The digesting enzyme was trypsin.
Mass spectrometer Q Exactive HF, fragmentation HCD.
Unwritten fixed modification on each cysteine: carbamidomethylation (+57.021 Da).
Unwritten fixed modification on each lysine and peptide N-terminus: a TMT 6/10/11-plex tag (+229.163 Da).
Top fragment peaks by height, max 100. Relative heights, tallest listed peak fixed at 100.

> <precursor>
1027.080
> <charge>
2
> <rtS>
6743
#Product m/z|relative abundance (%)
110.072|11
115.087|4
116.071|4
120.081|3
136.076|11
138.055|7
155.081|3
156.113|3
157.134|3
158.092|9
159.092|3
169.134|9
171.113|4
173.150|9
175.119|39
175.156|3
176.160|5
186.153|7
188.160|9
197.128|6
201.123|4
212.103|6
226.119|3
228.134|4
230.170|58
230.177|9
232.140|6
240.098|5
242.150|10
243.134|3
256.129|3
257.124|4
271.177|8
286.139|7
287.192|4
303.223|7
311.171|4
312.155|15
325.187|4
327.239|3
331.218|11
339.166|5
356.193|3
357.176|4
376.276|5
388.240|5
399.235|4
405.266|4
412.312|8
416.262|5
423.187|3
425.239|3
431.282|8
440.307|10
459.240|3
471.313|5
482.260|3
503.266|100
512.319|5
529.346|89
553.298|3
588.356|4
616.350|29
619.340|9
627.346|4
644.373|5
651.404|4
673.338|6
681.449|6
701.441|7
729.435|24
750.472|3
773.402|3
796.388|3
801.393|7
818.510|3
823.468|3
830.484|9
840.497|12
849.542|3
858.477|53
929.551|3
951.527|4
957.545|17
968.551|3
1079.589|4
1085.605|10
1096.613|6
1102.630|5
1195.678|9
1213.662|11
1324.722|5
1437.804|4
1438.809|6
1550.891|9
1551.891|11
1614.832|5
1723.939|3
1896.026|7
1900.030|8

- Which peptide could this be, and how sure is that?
  TGDLLEVQQPVDLGALR
Conf.: high

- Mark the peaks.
  y1-NH3 158.092, int PV-CO 169.134, int LG 171.113, y1 175.119, int PV 197.128, int QP 226.119, int VQ 228.134, cleaved tag 230.170, int LGA 242.150, int LE 243.134, int QQ 257.124, y2-NH3 271.177, int GDL 286.139, a1 303.223, int PVD 312.155, int QPV 325.187, b1 331.218, int EVQ-H2O 339.166, int VQQ 356.193, int EVQ 357.176, b2 388.240, y4-NH3 399.235, y4 416.262, int PVDL 425.239, int PVDLG 482.260, b3 503.266, y5-NH3 512.319, y5 529.346, int PVDLGA 553.298, a4 588.356, b4 616.350, y6-NH3 627.346, y6 644.373, a5 701.441, b5 729.435, y8-NH3 823.468, a6 830.484, y8 840.497, b6 858.477, a7 929.551, y9-NH3 951.527, b7 957.545, y9 968.551, y10-NH3 1079.589, b8 1085.605, y10 1096.613, y11 1195.678, b9 1213.662, y12 1324.722, y13 1437.804, y13 isotope 1438.809, y14 1550.891, y14 isotope 1551.891

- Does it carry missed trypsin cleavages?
  No, none.

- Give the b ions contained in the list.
  b1, b2, b3, b4, b5, b6, b7, b8 and b9.

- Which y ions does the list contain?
  y1, y4, y5, y6, y8, y9, y10, y11, y12, y13 and y14.

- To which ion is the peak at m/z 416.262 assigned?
  For m/z 416.262, the assignment is y4: the last 4 residues (GALR), charge 1+.